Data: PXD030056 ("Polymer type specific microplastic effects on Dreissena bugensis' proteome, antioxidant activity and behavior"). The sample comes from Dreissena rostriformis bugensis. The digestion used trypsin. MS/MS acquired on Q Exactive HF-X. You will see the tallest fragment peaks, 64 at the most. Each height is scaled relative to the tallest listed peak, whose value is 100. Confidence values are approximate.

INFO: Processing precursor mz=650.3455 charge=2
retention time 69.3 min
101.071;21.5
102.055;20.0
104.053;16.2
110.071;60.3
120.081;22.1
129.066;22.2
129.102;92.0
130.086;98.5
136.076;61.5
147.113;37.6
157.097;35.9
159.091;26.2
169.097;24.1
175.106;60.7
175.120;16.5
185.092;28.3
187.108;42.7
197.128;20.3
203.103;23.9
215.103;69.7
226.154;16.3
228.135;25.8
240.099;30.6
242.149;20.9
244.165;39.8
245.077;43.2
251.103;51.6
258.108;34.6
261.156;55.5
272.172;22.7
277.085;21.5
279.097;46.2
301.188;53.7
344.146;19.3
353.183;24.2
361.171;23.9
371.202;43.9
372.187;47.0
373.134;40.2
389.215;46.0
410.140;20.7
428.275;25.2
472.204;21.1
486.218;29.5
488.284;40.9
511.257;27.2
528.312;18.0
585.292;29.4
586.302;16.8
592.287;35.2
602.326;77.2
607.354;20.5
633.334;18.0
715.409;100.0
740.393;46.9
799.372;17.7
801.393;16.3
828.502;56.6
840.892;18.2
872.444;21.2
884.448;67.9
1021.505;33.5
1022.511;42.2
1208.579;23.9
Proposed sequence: VDEQLLNVQNK (50%); VDEQILNVQNK (50%)
Interpreted peaks for the first candidate:
101.071;21.5 Imm-Q
102.055;20.0 Imm-E
104.053;16.2 unknown
110.071;60.3 unknown
120.081;22.1 unknown
129.066;22.2 unknown
129.102;92.0 y1-H2O+
130.086;98.5 y1-NH3+
136.076;61.5 unknown
147.113;37.6 y1+
157.097;35.9 unknown
159.091;26.2 unknown
169.097;24.1 unknown
175.106;60.7 unknown
175.120;16.5 unknown
185.092;28.3 unknown
187.108;42.7 a2+
197.128;20.3 unknown
203.103;23.9 unknown
215.103;69.7 b2+
226.154;16.3 unknown
228.135;25.8 unknown
240.099;30.6 unknown
242.149;20.9 unknown
244.165;39.8 unknown
245.077;43.2 unknown
251.103;51.6 unknown
258.108;34.6 unknown
261.156;55.5 y2+
272.172;22.7 unknown
277.085;21.5 unknown
279.097;46.2 unknown
301.188;53.7 unknown
344.146;19.3 b3+
353.183;24.2 unknown
361.171;23.9 unknown
371.202;43.9 y3-H2O+
372.187;47.0 y3-NH3+
373.134;40.2 DEQ internal
389.215;46.0 y3+
410.140;20.7 unknown
428.275;25.2 unknown
472.204;21.1 b4+
486.218;29.5 DEQL internal
488.284;40.9 y4+
511.257;27.2 unknown
528.312;18.0 unknown
585.292;29.4 b5+
586.302;16.8 unknown
592.287;35.2 unknown
602.326;77.2 y5+
607.354;20.5 unknown
633.334;18.0 unknown
715.409;100.0 y6+
740.393;46.9 unknown
799.372;17.7 unknown
801.393;16.3 unknown
828.502;56.6 y7+
840.892;18.2 unknown
872.444;21.2 unknown
884.448;67.9 unknown
1021.505;33.5 unknown
1022.511;42.2 b9-NH3+
1208.579;23.9 unknown